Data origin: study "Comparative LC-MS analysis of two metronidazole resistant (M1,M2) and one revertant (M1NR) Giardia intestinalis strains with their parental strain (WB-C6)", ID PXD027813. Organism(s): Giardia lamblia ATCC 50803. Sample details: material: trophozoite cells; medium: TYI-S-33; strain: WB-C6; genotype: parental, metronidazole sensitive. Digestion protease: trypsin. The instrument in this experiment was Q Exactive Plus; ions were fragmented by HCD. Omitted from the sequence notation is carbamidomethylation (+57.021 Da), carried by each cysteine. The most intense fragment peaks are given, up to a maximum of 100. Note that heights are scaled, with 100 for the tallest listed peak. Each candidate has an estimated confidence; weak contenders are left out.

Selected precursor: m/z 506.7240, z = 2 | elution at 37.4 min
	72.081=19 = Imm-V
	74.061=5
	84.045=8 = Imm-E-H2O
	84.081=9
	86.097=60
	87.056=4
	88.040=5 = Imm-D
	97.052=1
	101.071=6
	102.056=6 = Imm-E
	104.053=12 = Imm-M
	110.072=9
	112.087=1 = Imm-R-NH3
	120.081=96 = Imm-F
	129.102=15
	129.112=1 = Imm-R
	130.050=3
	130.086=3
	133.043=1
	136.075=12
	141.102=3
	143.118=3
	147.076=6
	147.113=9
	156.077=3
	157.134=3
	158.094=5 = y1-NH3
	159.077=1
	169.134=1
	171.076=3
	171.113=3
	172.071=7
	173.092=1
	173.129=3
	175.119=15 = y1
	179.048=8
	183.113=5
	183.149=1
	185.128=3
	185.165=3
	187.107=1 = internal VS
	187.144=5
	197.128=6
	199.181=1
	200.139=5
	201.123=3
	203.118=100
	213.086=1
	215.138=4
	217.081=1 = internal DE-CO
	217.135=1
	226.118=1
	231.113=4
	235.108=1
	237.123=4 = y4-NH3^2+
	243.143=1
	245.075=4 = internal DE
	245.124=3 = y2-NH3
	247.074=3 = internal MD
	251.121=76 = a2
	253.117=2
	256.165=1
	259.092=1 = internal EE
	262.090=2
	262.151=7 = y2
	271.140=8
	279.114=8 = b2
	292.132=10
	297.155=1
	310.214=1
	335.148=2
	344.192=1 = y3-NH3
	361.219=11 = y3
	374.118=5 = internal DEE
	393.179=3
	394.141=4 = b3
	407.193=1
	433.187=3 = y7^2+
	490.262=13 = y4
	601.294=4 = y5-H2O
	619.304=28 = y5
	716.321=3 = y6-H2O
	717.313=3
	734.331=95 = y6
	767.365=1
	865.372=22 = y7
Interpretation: FMDEEVSR 99%
Chemical formula: C42H65N11O16S
Precursor mass error: +0.3 ppm
Intensity explained: 56%
Bond coverage: 7 of 7
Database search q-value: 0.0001
Protein match: Uncharacterized protein (GL50803_0016507, A8BA49)